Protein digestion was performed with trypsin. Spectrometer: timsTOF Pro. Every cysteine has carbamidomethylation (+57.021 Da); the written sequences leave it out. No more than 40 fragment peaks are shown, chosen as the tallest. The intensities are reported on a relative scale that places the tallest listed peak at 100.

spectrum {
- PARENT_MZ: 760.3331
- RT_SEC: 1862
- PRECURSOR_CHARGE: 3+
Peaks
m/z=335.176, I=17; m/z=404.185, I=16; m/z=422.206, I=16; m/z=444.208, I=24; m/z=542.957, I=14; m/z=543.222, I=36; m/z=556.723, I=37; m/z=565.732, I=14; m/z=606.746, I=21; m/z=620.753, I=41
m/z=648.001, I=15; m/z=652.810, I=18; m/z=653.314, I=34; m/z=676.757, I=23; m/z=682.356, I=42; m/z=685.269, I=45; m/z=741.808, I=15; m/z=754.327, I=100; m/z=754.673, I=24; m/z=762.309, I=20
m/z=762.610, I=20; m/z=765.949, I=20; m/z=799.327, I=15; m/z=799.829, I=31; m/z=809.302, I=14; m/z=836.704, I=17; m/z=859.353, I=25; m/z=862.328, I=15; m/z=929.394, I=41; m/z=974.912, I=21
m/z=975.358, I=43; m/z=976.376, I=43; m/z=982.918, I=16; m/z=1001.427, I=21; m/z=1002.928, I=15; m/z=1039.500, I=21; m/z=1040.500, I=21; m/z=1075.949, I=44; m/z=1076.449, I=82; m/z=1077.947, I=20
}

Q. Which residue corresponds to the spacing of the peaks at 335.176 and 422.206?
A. Spacing 87.030 -> serine (S), residue mass 87.032.

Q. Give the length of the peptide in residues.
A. A total of 19 residues.

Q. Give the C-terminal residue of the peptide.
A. Lysine, i.e. K.

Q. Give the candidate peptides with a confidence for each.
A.
1. KGEEQCQDHQELDFISGMK 99%

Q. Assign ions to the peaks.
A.
y3	335.176
y4	422.206
y6	682.356
y9	1039.500
y11++	652.810
y16++	982.918
y18++	1075.949
b4	444.208
b8	975.358
b9++	556.723
b10++	620.753
b11++	685.269
b12++	741.808
b13++	799.327
b15++	929.394
b17++	1001.427
y4-H2O	404.185
b11-NH3++	676.757
p-H2O+++	754.327
p-NH3+++	754.673
y9 M+1	1040.500
y18++ M+1	1076.449

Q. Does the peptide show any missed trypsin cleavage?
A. 1 (after K1).

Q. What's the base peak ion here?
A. Ion p-H2O+++ is the peak at m/z 754.327: the whole peptide after loss of water.